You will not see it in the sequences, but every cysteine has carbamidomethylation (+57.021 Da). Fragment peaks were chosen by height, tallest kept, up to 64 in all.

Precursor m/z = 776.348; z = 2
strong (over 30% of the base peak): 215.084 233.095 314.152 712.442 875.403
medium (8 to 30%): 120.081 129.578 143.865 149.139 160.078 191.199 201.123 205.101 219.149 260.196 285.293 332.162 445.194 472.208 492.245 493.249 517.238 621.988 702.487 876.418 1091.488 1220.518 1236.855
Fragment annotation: 875.403 -> y8 | 1091.488 -> y10 +DT | 1220.518 -> y11 +E | 233.095 -> b2 +MT | 332.162 -> b3 +V | 215.084 -> b2-H2O | 314.152 -> b3-H2O | 205.101 -> a2 | 201.123 -> int TV
Best match: MTVEDTPSGEEQTK
ID confidence: probable
Molecular formula: C62H102N16O28S | Monoisotopic mass: 1550.6770 Da | Share of listed intensity explained: 54% | Cleavages seen: 4 of 13 | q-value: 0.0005 | Stretches of unproven order: M1-T2, D5-T6, P7-K14

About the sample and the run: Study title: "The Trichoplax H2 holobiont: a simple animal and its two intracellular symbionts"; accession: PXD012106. Biological source: Trichoplax sp. H2. Experimental condition: material: whole animals. Proteins were cut into peptides with trypsin. For these measurements the instrument was Q Exactive and fragmentation was done by HCD.